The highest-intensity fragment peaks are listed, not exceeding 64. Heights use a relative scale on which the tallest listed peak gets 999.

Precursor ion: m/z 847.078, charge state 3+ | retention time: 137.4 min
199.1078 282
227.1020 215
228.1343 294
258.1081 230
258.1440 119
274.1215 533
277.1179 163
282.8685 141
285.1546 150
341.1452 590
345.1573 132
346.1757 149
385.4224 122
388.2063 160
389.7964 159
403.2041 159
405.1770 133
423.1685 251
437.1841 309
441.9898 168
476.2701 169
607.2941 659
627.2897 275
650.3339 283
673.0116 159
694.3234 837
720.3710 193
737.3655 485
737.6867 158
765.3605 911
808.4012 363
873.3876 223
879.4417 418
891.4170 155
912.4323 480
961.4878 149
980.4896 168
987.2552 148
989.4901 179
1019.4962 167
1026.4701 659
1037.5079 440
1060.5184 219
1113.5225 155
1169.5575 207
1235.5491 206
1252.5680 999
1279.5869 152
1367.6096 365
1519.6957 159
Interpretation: VANLGQC[Carbamidomethyl]FVAINPENFASGFNNR (highly likely)
PTMs: carbamidomethylation on C7
Elemental formula: C111H167N33O34S
Theoretical neutral mass: 2538.2074 Da
Intensity explained: 44%
Bonds covered: 10 of 22
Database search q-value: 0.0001
Protein: Uncharacterized oxidoreductase YjmC-like (LOC115587339, A0A671UD72)
Protein positions: 269-291
Species: Sparus aurata
Labelled peaks:
- 285.1546: b(3)
- 341.1452: internal NPE
- 403.2041: y(3)
- 607.2941: y(5)
- 694.3234: y(6)
- 765.3605: y(7)
- 873.3876: b(8)-NH3
- 912.4323: y(8)
- 961.4878: a(9)
- 989.4901: b(9)
- 1026.4701: y(9)
- 1060.5184: b(10)
- 1235.5491: y(11)-NH3
- 1252.5680: y(11)
Likely co-fragmented peptide: LC[Carbamidomethyl]YVALDFEQEMGTAASSSSLEK (3+, m/z 846.06): b(2) 274.1215, b(3) 437.1841, y(4) 476.2701, y(6) 650.3339, b(6) 720.3710, y(7) 737.3655, y(8) 808.4012, y(9) 879.4417, y(10) 980.4896, y(11) 1037.5079

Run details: Biological source: Sparus aurata. The sample: material: skin mucus; treatment: hypoxia. The protease here was trypsin. Data were collected on Q Exactive.